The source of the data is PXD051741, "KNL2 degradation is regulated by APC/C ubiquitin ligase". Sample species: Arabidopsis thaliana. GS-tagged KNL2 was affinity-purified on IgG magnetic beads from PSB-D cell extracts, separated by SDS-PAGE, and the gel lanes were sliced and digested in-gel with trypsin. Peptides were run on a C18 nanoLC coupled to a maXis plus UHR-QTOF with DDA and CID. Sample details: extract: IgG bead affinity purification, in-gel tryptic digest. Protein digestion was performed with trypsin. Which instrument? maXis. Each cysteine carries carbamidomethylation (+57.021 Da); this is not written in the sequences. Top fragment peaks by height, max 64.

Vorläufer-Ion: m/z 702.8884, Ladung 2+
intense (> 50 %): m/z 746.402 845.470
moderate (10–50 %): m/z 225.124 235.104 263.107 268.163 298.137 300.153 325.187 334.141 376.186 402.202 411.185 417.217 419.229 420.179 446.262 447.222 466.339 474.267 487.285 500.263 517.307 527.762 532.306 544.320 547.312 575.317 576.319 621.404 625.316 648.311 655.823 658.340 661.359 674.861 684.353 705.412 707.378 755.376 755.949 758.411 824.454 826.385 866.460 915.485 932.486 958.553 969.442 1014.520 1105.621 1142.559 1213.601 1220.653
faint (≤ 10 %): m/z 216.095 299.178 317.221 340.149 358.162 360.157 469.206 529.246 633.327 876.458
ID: LADFLVAQTEGLK 99%
Modified residues: none
Chemical formula: C64H105N15O20
Calculated monoisotopic mass: 1403.7660 Da
Mass error: -2.7 ppm
Backbone bonds with an ion: 8 of 12
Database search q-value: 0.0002
Precursor neutral mass: 1403.762 Da
Residues the ladder does not order: L1-A2, A7-Q8, G11-K13
Fragment annotation: 300.153 b3 | 317.221 y3 | 334.141 int. ADF | 376.186 int. DFL | 419.229 a4 | 446.262 y4 | 447.222 b4 | 547.312 y5 | 658.340 y6-NH3 | 746.402 y7 | 845.470 y8 | 958.553 y9 | 1105.621 y10 | 1220.653 y11